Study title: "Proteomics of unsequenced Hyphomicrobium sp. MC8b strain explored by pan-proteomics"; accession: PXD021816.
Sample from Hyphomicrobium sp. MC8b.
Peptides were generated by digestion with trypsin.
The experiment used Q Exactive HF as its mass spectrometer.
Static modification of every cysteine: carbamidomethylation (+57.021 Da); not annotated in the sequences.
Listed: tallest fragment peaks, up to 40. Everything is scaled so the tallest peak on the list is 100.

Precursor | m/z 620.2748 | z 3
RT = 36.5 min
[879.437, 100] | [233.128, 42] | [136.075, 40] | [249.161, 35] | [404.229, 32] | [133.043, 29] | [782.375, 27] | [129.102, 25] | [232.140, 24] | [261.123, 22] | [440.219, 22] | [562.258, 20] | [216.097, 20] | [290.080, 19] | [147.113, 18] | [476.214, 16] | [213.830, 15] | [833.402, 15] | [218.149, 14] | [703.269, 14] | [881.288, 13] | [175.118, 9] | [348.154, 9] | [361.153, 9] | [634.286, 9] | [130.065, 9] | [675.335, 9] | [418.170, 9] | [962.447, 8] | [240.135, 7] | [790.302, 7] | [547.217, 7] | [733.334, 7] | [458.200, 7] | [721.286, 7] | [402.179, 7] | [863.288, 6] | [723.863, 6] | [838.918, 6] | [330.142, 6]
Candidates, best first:
#1 CEKESSCVPYSQWAK	secure
Modifications: only the fixed ones
Monoisotopic mass: 1857.8026 Da
Mass error: +0.0 ppm
Cleavages seen: 9 of 14
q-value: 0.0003
Protein match: Putative spermidine/putrescine transport system substrate-binding protein (SAMN04488557_2572, A0A1I7NL44)
Observed mass: 1857.803 Da
Residues whose order the peaks leave open: C1-E2, C7-V8, Y10-Q12
Ion assignments: 879.437 -> y7, 233.128 -> int(PY-CO), 136.075 -> imm Y, 404.229 -> y3, 133.043 -> a1, 782.375 -> y6, 129.102 -> y1-H2O, 261.123 -> int(PY), 440.219 -> y7++, 216.097 -> int(SQ), 290.080 -> b2, 147.113 -> y1, 476.214 -> int(PYSQ), 218.149 -> y2, 703.269 -> b6-H2O, 348.154 -> int(PYS), 418.170 -> b3, 547.217 -> b4, 733.334 -> int(PYSQWA), 721.286 -> b6, 402.179 -> int(SQW), 863.288 -> b7-H2O, 330.142 -> int(PYS-H2O)